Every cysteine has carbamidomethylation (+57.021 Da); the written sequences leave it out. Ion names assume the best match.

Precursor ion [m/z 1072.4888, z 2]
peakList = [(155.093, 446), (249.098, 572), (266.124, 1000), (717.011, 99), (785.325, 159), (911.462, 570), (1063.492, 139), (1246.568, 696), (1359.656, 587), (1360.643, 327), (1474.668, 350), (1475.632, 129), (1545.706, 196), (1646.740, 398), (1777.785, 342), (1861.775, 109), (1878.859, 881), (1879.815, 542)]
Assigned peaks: y8 at 911.462; y11 +GYD at 1246.568; y12 +I at 1359.656; y13 +D at 1474.668; y14 +A at 1545.706; y15 +T at 1646.740; y16 +M at 1777.785; y17 +T at 1878.859; b2 +HQ at 266.124; b7 at 785.325; b2-NH3 at 249.098; parent-H2O^2 at 1063.492
Best candidate: HQTMTADIGYDSYTASINR 90%
Mods: none
Chemical formula: C90H138N26O33S
Error: -0.5 ppm
Share of listed intensity explained: 78%
Bond coverage: 8 of 18
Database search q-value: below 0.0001
From protein: Lipoprotein (IGS65_006560, A0AAX1K0W3)
Organism: Streptococcus mutans
Neutral mass: 2142.963 Da
Stretches of unproven order: H1-Q2, G9-D11, S12-R19

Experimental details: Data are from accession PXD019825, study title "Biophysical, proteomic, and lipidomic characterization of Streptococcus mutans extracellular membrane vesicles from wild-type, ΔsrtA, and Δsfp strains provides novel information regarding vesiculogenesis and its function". Organism: Streptococcus mutans serotype C. Digestion was done with trypsin. For these measurements the instrument was Q Exactive HF.